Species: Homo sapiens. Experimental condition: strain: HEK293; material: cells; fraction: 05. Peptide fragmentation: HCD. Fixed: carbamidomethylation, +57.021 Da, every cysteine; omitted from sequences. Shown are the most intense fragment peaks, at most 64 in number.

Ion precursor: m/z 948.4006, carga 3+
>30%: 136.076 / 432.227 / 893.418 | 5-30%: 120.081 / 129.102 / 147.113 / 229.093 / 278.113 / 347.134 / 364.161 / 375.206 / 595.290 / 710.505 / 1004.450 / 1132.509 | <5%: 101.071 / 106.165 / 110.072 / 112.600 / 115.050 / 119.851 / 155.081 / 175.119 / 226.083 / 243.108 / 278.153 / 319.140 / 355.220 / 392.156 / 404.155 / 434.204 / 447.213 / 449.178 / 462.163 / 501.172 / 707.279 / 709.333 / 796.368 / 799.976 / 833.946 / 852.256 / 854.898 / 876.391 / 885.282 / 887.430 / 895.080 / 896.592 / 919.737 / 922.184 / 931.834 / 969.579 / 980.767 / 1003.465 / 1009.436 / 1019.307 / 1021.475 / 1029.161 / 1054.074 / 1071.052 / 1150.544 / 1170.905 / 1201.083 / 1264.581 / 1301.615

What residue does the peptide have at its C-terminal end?
K = lysine.

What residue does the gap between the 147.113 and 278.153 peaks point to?
Difference 131.040, in line with methionine (M) (residue mass 131.040).

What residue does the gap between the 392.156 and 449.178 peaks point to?
Observed 57.022, residue mass 57.021, matched to glycine (G).

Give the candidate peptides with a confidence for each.
1. GGNYGSGNYNDFGNYNQQPSNYGPMK, probability 99%

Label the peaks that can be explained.
Imm-Q	101.071
b2	115.050
Imm-F	120.081
y1-18	129.102
Imm-Y	136.076
y1	147.113
internal GP	155.081
b3	229.093
internal NQ	243.108
internal NY	278.113
y2	278.153
internal FGN	319.140
a4	364.161
y3	375.206
b4	392.156
y4	432.227
y8^2+	447.213
b5	449.178
y5	595.290
b8	707.279
y6	709.333
y7	796.368
y8-17	876.391
y8	893.418
y9-18	1003.465
y9-17	1004.450
y9	1021.475
y10-17	1132.509

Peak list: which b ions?
b2, b3, b4, b5 and b8.

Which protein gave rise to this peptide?
Heterogeneous nuclear ribonucleoproteins A2/B1 (HNRNPA2B1, P22626), residues 292 to 317.

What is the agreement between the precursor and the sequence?
The mass error is +4.3 ppm, as the calculated m/z is 948.3965.

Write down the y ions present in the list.
y1, y2, y3, y4, y5, y6, y7, y8 and y9.